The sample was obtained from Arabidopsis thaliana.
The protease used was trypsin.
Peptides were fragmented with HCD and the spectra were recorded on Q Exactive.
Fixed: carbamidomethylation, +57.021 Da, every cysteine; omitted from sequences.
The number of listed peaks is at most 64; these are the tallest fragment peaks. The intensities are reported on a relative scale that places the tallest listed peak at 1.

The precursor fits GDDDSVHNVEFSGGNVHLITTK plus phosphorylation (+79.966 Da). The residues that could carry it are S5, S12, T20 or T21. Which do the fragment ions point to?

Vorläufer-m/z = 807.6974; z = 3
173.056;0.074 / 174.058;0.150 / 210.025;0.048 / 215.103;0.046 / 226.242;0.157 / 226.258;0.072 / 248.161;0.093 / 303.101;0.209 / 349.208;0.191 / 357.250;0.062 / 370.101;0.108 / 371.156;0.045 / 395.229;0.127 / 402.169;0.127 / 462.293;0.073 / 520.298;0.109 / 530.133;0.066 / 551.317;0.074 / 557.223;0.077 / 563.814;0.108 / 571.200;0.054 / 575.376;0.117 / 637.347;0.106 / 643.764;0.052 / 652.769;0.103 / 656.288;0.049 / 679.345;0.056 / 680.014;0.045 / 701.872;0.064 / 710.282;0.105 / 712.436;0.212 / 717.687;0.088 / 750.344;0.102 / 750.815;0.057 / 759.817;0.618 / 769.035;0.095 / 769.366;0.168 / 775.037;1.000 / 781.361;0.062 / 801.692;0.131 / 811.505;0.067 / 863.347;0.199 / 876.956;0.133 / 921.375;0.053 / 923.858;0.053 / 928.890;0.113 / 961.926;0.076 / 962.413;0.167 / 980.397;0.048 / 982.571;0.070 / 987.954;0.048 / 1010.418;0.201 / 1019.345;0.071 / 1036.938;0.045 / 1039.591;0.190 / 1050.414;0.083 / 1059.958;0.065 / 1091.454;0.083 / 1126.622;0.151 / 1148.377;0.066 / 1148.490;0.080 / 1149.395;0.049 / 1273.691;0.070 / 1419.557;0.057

Putting the modification on S5 matches y(11)^2 at 563.814, y(16)^2 at 876.956 and y(11) at 1126.622; putting it on S12 does not. What is seen for y(3) at 349.208, y(6) at 712.436 and y(10) at 1039.591 fits S5 and does not fit T20. Supporting ion data: y(3) at 349.208, y(6) at 712.436 and y(10) at 1039.591. Fit: S5, not T21. The modified residue is S5: GDDDS(ph)VHNVEFSGGNVHLITTK.

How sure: firm
Fragment matches:
- prec-H3PO4^3, 775.037
- y(6), 712.436
- y(3), 349.208
- y(10), 1039.591
- y(11), 1126.622
- y(16)^2, 876.956
- prec-H2O^3, 801.692
- y(5), 575.376
- y(10)^2, 520.298
- y(11)^2, 563.814
- y(12)^2, 637.347
- y(20)^3, 750.344
- y(2), 248.161
- b(10)-H3PO4, 1050.414
- b(2), 173.056
- y(4), 462.293
- b(9), 1019.345
- y(12), 1273.691
- y(9), 982.571
- y(7), 811.505
- y(13)^2, 701.872
- b(6)-H3PO4, 571.200
- b(17)^2, 923.858
- b(9)-H3PO4, 921.375
- b(18)^2, 980.397
- b(19)-H3PO4^2, 987.954
- b(19)^2, 1036.938